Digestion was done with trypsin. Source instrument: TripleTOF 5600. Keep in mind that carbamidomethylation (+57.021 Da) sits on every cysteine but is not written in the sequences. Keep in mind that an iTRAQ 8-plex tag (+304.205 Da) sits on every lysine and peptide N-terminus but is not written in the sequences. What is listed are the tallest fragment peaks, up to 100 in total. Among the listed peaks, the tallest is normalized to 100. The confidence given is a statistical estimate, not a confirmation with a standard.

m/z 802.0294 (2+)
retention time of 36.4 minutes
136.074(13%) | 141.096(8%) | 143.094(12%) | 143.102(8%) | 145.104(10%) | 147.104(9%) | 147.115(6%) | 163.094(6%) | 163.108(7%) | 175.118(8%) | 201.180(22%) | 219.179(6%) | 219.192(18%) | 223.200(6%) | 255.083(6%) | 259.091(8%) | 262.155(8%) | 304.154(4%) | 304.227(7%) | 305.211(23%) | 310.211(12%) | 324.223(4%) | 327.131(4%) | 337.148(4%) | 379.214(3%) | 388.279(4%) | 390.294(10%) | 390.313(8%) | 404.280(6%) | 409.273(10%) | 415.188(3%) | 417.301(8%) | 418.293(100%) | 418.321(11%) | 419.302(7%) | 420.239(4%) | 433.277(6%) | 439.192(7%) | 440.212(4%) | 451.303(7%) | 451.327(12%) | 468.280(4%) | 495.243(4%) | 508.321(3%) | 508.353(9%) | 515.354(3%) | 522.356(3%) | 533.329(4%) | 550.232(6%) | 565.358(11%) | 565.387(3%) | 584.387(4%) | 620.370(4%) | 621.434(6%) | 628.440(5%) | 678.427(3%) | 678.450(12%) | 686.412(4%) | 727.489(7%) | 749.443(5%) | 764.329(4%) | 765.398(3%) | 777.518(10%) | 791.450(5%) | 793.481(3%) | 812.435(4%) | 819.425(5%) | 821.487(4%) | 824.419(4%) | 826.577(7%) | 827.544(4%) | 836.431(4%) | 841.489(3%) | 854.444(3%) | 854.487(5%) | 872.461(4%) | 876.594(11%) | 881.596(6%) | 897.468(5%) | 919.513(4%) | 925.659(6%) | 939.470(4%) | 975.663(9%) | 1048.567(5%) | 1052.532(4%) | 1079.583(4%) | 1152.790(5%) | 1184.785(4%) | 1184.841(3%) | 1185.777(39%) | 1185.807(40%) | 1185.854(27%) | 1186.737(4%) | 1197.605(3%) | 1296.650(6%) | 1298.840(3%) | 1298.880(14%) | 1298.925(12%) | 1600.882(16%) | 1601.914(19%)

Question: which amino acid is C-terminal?
That is lysine (K).

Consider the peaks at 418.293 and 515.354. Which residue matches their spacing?
Gap 97.061: proline (P), residue mass 97.053.

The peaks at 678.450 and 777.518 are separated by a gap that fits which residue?
The difference is 99.068, which corresponds to valine (V), residue mass 99.068.

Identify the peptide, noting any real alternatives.
LPIVVVINK
ID confidence: 0.99

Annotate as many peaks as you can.
* 418.293 = b1+
* 1185.777 = y8+
* 678.450 = y3+
* 451.327 = y1+
* 565.358 = y2+
* 876.594 = y5+
* 777.518 = y4+
* 390.294 = a1+
* 508.353 = int. PIVVV
* 975.663 = y6+
* 727.489 = b4+
* 826.577 = b5+
* 621.434 = int. PIVVVI
* 925.659 = b6+
* 628.440 = b3+
* 1152.790 = b8+
* 515.354 = b2+